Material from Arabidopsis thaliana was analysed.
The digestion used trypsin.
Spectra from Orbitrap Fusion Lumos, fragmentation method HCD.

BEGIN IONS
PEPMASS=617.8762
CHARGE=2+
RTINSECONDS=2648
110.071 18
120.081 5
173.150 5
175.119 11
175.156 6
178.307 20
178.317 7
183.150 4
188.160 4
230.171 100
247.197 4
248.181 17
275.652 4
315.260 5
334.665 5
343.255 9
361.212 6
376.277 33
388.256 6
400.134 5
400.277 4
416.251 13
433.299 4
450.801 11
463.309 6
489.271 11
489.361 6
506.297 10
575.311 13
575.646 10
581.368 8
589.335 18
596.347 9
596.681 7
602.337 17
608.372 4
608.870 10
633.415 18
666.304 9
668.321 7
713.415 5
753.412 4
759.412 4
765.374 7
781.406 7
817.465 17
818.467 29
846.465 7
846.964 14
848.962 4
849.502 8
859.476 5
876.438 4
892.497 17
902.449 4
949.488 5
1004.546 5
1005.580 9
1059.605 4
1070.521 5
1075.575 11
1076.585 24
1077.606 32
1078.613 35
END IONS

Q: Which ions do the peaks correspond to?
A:
y1 +K(tmt) 376.277
y2 +L 489.361
y4 +GS 633.415
y7 +GSD 892.497
b1 +(tmt)-L 343.255
b2 +G 400.277
b4 +SD 602.337
b7 +GSL 859.476
y6-H2O 817.465
a1 315.260
precursor-H2O(2+) 608.870
tag ion 230.171

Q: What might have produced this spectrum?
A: (tmt)-LGSDGSLK(tmt) [secure, 99%]

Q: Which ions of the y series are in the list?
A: y1, y2, y4 and y7.